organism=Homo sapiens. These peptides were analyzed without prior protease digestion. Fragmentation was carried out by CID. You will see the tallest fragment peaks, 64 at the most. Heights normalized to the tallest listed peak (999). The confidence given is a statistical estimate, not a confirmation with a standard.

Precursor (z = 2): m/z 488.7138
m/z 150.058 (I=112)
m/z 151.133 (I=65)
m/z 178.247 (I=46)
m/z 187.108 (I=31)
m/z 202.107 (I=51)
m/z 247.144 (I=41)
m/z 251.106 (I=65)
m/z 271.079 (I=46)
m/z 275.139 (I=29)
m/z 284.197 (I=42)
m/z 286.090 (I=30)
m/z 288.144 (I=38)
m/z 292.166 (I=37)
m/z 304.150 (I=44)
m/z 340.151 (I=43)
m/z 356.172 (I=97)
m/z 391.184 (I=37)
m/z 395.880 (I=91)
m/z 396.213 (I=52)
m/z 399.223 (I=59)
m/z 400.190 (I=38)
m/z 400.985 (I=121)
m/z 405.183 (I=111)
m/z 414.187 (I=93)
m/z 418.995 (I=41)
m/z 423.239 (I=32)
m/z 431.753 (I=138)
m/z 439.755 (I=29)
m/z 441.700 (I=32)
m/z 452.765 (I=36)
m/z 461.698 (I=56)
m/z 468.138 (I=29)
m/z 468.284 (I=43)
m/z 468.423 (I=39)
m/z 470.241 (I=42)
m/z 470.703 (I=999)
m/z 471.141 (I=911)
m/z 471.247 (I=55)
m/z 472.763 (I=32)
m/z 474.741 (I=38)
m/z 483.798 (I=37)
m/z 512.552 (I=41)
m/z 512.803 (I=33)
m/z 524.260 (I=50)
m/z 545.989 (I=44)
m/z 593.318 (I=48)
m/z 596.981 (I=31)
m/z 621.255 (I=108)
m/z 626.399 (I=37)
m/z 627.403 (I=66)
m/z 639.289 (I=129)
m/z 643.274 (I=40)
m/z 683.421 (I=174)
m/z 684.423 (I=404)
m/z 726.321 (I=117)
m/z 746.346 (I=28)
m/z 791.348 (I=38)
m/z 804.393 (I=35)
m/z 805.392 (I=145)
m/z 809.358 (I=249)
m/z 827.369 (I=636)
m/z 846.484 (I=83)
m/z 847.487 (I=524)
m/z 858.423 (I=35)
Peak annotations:
mz,ion
150.058,y1 +M
251.106,y2 +T
621.255,y6
356.172,b3 +FAH
524.260,b5 +PA
639.289,b6 +D
726.321,b7 +S
827.369,b8 +T
414.187,b8^2+
809.358,b8-H2O
405.183,b8-H2O^2+
Match: FAHPADSTM
How sure: high, 99%
Monoisotopic mass: 975.4120 Da
Cleavages seen: 5 of 8
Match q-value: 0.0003
Neutral mass: 975.413 Da
Order taken from the database: F1-H3, P4-A5